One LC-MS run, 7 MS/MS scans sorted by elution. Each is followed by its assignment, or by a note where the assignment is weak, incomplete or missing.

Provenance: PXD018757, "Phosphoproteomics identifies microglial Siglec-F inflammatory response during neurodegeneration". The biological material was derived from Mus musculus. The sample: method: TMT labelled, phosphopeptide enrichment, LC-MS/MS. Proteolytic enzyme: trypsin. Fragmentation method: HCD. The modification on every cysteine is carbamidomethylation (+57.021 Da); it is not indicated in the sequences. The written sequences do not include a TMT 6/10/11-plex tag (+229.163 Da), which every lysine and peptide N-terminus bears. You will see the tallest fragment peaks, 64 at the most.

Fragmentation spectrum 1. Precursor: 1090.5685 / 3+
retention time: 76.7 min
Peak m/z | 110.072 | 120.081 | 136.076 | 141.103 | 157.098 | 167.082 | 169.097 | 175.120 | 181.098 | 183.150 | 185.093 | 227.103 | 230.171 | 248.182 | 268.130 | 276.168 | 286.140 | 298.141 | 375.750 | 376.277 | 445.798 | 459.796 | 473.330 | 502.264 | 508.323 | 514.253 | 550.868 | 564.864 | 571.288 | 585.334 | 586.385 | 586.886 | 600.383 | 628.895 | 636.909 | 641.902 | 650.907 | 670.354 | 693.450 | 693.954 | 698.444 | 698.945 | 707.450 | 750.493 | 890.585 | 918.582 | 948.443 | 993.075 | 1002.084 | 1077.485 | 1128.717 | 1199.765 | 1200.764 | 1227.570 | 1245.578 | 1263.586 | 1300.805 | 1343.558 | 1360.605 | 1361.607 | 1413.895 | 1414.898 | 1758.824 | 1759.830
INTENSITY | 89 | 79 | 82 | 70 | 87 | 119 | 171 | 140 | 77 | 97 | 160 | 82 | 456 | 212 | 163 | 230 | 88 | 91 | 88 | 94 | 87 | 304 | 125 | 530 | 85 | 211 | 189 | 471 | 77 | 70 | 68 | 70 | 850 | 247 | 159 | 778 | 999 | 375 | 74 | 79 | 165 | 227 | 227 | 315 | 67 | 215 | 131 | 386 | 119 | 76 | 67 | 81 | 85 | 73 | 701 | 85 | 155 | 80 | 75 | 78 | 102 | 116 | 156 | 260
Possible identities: {"YKPAPLATLPSTLDPAEYDVS(+79.97)PETR": "99%"}
Organism: Mus musculus; Measured neutral mass: 3268.684 Da; Residues the ladder does not order: Y1-K2, P3-A4, P10-D14, P15-S21, P22-E23
Peak annotations: 136.076 = Y immonium, 141.103 = internal PA-CO, 157.098 = internal PS-CO, 167.082 = internal PS-H2O, 169.097 = internal PA, 175.120 = y_1, 185.093 = internal PS, 227.103 = internal PE, 230.171 = intact tag, 268.130 = internal PST-H2O, 276.168 = y_2, 286.140 = internal PST, 298.141 = internal PAE, 375.750 = b_2++, 459.796 = b_4++, 502.264 = y_4, 508.323 = b_5++, 514.253 = internal PSTLD, 564.864 = b_6++, 571.288 = y_5-H3PO4, 600.383 = b_7++, 641.902 = b_8-H2O++, 650.907 = b_8++, 670.354 = y_6-H3PO4, 698.444 = b_9-H2O++, 698.945 = b_9-H2O++ isotope, 707.450 = b_9++, 750.493 = b_2, 890.585 = a_4, 918.582 = b_4, 948.443 = y_8-H3PO4, 1077.485 = y_9-H3PO4, 1128.717 = b_6, 1199.765 = b_7, 1200.764 = b_7 isotope, 1245.578 = y_11-H3PO4, 1300.805 = b_8, 1343.558 = y_11, 1360.605 = y_12-H3PO4, 1361.607 = y_12-H3PO4 isotope, 1413.895 = b_9, 1414.898 = b_9 isotope, 1758.824 = y_16-H3PO4, 1759.830 = y_16-H3PO4 isotope

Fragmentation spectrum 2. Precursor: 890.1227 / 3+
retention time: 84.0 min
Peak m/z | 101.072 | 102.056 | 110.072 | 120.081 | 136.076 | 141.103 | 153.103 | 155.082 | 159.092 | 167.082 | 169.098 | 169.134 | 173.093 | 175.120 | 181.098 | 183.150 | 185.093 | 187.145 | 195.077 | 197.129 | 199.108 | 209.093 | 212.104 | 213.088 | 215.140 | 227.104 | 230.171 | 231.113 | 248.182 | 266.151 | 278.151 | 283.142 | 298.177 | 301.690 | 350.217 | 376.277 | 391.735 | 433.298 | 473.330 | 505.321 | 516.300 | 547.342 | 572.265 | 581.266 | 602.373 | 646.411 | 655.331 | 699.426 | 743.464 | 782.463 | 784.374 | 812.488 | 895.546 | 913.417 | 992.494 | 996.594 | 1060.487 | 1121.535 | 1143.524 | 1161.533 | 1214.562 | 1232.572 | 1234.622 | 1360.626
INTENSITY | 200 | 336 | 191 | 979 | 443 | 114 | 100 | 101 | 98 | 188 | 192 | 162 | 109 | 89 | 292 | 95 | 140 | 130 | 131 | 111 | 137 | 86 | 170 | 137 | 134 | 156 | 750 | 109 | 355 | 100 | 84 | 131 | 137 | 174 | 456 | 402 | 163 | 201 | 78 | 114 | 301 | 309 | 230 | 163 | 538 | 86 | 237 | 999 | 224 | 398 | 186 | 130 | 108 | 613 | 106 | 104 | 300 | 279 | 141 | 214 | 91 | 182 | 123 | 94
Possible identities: {"YFDEEFTAQTITIT(+79.97)PPEK": "99%"}
Organism: Mus musculus; Measured neutral mass: 2667.346 Da; Residues the ladder does not order: Y1-D3, T10-T14
Peak annotations: 101.072 = Q immonium, 102.056 = E immonium, 120.081 = F immonium, 136.076 = Y immonium, 155.082 = internal TA-H2O, 173.093 = internal TA, 187.145 = internal TI-CO, 197.129 = internal TI-H2O, 199.108 = internal PE-CO, 209.093 = internal PE-H2O, 215.140 = internal TI, 227.104 = internal PE, 230.171 = intact tag, 301.690 = y_3++, 350.217 = y_4++, 376.277 = y_1, 391.735 = y_5-H3PO4++, 505.321 = y_2, 602.373 = y_3, 655.331 = b_3, 699.426 = y_4, 782.463 = y_5-H3PO4, 784.374 = b_4, 895.546 = y_6-H3PO4, 913.417 = b_5, 996.594 = y_7-H3PO4, 1060.487 = b_6, 1143.524 = b_7-H2O, 1161.533 = b_7, 1214.562 = b_8-H2O, 1232.572 = b_8, 1360.626 = b_9

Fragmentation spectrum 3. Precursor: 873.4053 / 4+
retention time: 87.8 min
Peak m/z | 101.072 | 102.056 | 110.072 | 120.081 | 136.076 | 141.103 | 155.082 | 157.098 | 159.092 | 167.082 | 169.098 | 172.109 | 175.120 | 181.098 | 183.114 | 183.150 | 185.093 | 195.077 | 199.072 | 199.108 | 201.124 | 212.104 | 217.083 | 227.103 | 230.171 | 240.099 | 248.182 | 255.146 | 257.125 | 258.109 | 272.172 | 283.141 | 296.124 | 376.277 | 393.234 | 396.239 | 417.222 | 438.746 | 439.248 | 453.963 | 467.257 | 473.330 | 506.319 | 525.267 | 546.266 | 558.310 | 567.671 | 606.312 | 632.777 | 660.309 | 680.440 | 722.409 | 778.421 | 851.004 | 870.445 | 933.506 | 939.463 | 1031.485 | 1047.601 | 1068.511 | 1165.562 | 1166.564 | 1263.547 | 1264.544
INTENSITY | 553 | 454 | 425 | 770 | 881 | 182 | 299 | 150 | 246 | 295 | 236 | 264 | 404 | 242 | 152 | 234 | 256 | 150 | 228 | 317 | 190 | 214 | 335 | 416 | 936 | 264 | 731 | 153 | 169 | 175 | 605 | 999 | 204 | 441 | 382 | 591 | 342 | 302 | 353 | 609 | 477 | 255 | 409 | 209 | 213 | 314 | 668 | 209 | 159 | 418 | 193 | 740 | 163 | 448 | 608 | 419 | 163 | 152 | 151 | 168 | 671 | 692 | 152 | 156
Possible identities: {"YIFS(+79.97)PGGLSESPGQLEQQPES(+79.97)PLNENQR": "90%"}
Organism: Mus musculus; Measured neutral mass: 3489.592 Da; Residues the ladder does not order: F3-G7, L8-Q18, P19-S21, P22-L23, N26-Q27
Peak annotations: 101.072 = Q immonium, 102.056 = E immonium, 120.081 = F immonium, 136.076 = Y immonium, 175.120 = y_1, 212.104 = internal PGG, 230.171 = intact tag, 283.141 = internal PGQ, 393.234 = b_1, 417.222 = y_3, 506.319 = b_2, 525.267 = internal PGQLE, 546.266 = y_4, 660.309 = y_5, 722.409 = b_4-H3PO4, 870.445 = y_7, 933.506 = b_7-H3PO4, 939.463 = y_8-H3PO4, 1031.485 = b_7, 1068.511 = y_9-H3PO4, 1165.562 = y_10-H3PO4, 1166.564 = y_10-H3PO4 isotope, 1263.547 = y_10, 1264.544 = y_10 isotope

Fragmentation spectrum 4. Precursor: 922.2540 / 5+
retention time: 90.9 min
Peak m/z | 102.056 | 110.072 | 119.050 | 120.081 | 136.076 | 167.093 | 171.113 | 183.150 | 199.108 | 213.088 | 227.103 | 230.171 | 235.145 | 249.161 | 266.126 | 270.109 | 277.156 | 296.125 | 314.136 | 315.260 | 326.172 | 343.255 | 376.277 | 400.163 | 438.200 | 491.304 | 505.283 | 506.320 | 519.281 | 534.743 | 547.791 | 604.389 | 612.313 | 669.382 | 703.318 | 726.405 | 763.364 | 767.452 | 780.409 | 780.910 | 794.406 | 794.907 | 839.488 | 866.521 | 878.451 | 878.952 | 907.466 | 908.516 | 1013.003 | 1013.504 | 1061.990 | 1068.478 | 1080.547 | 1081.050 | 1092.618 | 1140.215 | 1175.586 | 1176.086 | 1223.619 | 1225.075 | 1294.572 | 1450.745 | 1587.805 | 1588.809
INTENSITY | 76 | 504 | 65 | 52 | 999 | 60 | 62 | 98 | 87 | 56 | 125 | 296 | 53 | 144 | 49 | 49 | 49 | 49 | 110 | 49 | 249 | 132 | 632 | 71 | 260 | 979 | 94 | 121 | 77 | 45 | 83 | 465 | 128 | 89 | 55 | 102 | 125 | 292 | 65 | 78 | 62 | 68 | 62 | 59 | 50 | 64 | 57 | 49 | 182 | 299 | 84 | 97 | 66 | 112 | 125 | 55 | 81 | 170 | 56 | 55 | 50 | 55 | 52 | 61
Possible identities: {"LYYGLS(+79.97)EGEVAGHPAGPDPLDPTDLNGAHFDPEVYLDK": "90%"}
Organism: Mus musculus; Measured neutral mass: 4606.234 Da; Residues the ladder does not order: S6-D18, P19-D21, P22-D31, P32-E33
Peak annotations: 102.056 = E immonium, 110.072 = H immonium, 120.081 = F immonium, 136.076 = Y immonium, 171.113 = internal GL, 199.108 = internal PT, 213.088 = internal PD, 227.103 = internal PE, 230.171 = intact tag, 249.161 = internal YL-CO, 266.126 = internal AGH, 270.109 = internal GPD, 277.156 = internal YL, 296.125 = internal DPT-H2O, 314.136 = internal DPT, 315.260 = a_1, 326.172 = internal DPL, 343.255 = b_1, 376.277 = y_1, 400.163 = internal HFD, 438.200 = internal PAGPD, 491.304 = y_2, 506.320 = b_2, 604.389 = y_3, 669.382 = b_3, 726.405 = b_4, 767.452 = y_4, 794.406 = b_13-H3PO4++, 794.907 = b_13-H3PO4++ isotope, 839.488 = b_5, 866.521 = y_5, 878.451 = b_15-H3PO4++, 878.952 = b_15-H3PO4++ isotope, 908.516 = b_6-H3PO4, 1013.003 = b_18-H3PO4++, 1013.504 = b_18-H3PO4++ isotope, 1061.990 = b_18++, 1080.547 = y_17++, 1081.050 = y_17++ isotope, 1092.618 = y_7, 1175.586 = b_21-H3PO4++, 1176.086 = b_21-H3PO4++ isotope, 1223.619 = b_9-H3PO4, 1450.745 = b_12-H3PO4, 1587.805 = b_13-H3PO4, 1588.809 = b_13-H3PO4 isotope

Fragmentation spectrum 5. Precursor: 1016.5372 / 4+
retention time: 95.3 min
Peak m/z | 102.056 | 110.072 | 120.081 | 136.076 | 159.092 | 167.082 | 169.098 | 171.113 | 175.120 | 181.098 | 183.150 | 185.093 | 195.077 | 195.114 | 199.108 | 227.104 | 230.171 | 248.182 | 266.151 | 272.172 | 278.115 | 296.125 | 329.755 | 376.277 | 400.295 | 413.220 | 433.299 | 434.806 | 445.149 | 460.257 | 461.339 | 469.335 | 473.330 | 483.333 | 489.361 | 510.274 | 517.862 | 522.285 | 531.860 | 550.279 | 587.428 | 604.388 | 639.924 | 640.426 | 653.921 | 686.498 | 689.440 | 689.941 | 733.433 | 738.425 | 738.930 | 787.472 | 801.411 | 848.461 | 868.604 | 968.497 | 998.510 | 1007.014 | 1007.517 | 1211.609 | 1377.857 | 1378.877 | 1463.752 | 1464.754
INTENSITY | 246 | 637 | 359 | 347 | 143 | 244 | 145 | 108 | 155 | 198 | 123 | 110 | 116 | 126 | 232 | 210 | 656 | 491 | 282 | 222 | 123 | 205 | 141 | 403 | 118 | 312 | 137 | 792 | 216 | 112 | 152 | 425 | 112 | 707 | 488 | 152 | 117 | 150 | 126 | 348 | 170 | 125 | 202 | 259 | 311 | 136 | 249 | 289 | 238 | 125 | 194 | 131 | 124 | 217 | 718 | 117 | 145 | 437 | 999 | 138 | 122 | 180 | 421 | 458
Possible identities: {"KVIS(+79.97)PPPFAPS(+79.97)PTLPPAFHPEEFLDEDLK": "80%", "KVIS(+79.97)PPPFAPSPT(+79.97)LPPAFHPEEFLDEDLK": "20%"}
The peaks do not settle the modification site.
Organism: Mus musculus; Measured neutral mass: 4062.120 Da
Peak annotations (best match): 102.056 = E immonium, 110.072 = H immonium, 120.081 = F immonium, 169.098 = internal AP, 171.113 = internal PT-CO, 181.098 = internal PT-H2O, 195.114 = internal PP, 199.108 = internal PT, 227.104 = internal PE, 230.171 = intact tag, 266.151 = internal PPA, 376.277 = y_1, 400.295 = b_3++, 413.220 = internal PPFA, 434.806 = b_4-H3PO4++, 483.333 = b_5-H3PO4++, 489.361 = y_2, 510.274 = internal PPPFA, 531.860 = b_6-H3PO4++, 550.279 = internal PPAFH, 587.428 = b_1, 604.388 = y_3, 653.921 = b_8-H3PO4++, 686.498 = b_2, 689.440 = b_9-H3PO4++, 689.941 = b_9-H3PO4++ isotope, 733.433 = y_4, 738.425 = b_9++, 738.930 = b_9++ isotope, 848.461 = y_5, 868.604 = b_4-H3PO4, 998.510 = y_15-NH3++, 1007.014 = y_15++, 1007.517 = y_15++ isotope, 1463.752 = y_10, 1464.754 = y_10 isotope

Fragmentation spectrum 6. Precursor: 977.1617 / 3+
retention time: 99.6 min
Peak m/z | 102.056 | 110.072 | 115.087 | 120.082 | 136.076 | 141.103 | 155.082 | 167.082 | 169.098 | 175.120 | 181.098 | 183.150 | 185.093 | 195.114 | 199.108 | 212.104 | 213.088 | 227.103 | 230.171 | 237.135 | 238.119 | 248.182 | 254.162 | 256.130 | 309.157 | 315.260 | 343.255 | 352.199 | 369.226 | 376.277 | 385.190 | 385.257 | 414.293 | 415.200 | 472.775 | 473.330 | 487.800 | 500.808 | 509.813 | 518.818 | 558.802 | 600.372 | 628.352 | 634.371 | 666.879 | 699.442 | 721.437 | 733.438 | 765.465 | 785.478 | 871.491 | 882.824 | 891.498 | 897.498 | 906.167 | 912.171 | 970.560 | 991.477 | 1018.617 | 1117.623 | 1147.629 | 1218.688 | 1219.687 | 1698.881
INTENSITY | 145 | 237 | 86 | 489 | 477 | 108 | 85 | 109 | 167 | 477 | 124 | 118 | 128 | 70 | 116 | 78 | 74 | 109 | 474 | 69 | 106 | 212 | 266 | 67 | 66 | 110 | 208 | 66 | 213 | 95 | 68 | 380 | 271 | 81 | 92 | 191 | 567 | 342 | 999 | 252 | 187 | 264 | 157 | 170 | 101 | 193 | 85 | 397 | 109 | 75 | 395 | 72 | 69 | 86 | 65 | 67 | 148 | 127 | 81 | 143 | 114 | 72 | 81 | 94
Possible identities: {"LAWVGDVFTTT(+79.97)PTDPRPLTS(+79.97)PLR": "50%", "LAWVGDVFTTTPT(+79.97)DPRPLTS(+79.97)PLR": "20%", "LAWVGDVFTT(+79.97)TPTDPRPLTS(+79.97)PLR": "20%"}
The peaks do not settle the modification site.
Organism: Mus musculus; Measured neutral mass: 2928.463 Da
Peak annotations (best match): 120.082 = F immonium, 175.120 = y_1, 230.171 = intact tag, 315.260 = a_1, 343.255 = b_1, 385.257 = y_3, 414.293 = b_2, 509.813 = y_9-H3PO4++, 558.802 = y_9++, 600.372 = b_3, 699.442 = b_4, 765.465 = y_7-H3PO4, 871.491 = b_6, 970.560 = b_7, 1018.617 = y_9-H3PO4, 1117.623 = b_8

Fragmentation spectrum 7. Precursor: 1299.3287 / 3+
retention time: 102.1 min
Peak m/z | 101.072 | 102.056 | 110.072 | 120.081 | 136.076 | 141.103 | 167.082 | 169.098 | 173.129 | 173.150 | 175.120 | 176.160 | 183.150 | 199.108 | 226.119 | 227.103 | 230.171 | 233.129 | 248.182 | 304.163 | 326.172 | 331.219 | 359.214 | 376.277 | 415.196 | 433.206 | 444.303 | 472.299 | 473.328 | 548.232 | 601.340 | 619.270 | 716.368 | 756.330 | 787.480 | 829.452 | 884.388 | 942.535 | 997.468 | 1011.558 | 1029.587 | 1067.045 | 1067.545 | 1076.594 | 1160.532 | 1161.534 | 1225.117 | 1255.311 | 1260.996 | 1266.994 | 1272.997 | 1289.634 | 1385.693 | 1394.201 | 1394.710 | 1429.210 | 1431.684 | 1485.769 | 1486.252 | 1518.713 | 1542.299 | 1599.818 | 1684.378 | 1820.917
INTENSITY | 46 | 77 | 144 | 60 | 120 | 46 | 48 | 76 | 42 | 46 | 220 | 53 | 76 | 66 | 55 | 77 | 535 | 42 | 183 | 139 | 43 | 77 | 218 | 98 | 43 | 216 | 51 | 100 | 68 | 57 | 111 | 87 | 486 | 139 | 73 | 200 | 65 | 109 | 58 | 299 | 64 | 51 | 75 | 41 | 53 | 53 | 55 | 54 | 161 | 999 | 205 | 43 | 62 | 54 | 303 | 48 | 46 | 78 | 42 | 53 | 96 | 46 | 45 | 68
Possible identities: {"ELEDLLS(+79.97)PLEESVKEQSGTIYLQHADEER": "95%"}
Organism: Mus musculus; Measured neutral mass: 3894.964 Da; Residues the ladder does not order: P8-V13, K14-Q16, G18-I20
Peak annotations: 101.072 = Q immonium, 102.056 = E immonium, 110.072 = H immonium, 136.076 = Y immonium, 175.120 = y_1, 230.171 = intact tag, 304.163 = y_2, 331.219 = a_1, 359.214 = b_1, 415.196 = y_3-H2O, 433.206 = y_3, 444.303 = a_2, 472.299 = b_2, 548.232 = y_4, 601.340 = b_3, 619.270 = y_5, 716.368 = b_4, 756.330 = y_6, 829.452 = b_5, 884.388 = y_7, 942.535 = b_6, 997.468 = y_8, 1011.558 = b_7-H3PO4, 1067.045 = y_16++, 1067.545 = y_16++ isotope, 1076.594 = b_15-H3PO4++, 1160.532 = y_9, 1161.534 = y_9 isotope, 1385.693 = y_22-NH3++, 1394.201 = y_22++, 1431.684 = y_12, 1518.713 = y_13